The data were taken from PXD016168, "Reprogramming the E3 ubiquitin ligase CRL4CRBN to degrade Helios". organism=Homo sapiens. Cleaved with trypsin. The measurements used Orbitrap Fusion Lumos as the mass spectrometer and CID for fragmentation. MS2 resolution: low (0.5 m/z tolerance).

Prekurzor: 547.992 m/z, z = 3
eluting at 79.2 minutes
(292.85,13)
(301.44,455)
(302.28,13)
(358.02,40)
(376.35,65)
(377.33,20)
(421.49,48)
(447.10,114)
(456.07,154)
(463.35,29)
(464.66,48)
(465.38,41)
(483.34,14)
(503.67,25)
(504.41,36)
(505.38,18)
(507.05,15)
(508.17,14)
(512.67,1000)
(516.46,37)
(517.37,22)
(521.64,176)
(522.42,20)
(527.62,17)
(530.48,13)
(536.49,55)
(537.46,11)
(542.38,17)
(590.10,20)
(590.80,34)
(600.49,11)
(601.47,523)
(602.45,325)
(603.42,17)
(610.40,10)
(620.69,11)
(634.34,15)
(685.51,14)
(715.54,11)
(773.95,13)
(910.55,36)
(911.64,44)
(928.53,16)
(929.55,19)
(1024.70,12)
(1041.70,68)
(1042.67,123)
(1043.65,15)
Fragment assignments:
| m/z | ion |
|---|---|
| 376.35 | y1+ |
| 504.41 | y2+ |
| 601.47 | y3+ |
| 301.44 | y3++ |
| 358.02 | y4++ |
| 421.49 | b6++ |
| 1041.70 | b8+ |
| 521.64 | b8++ |
| 910.55 | b7-H2O+ |
| 456.07 | b7-H2O++ |
| 512.67 | b8-H2O++ |
| 377.33 | y1+ isotope |
Ranking:
- [+229.1629]-DPALNTSLPQK[+229.1629] (prob. 0.98)
Modified residues: a TMT 6/10/11-plex tag on the N-terminus and a TMT 6/10/11-plex tag on K11
Monoisotopic mass: 1640.9503 Da
Bonds covered: 5 of 10
Protein match: Rap guanine nucleotide exchange factor 6 (RAPGEF6, Q8TEU7)
Precursor neutral mass: 1640.954 Da
Residues the ladder does not order: D1-T6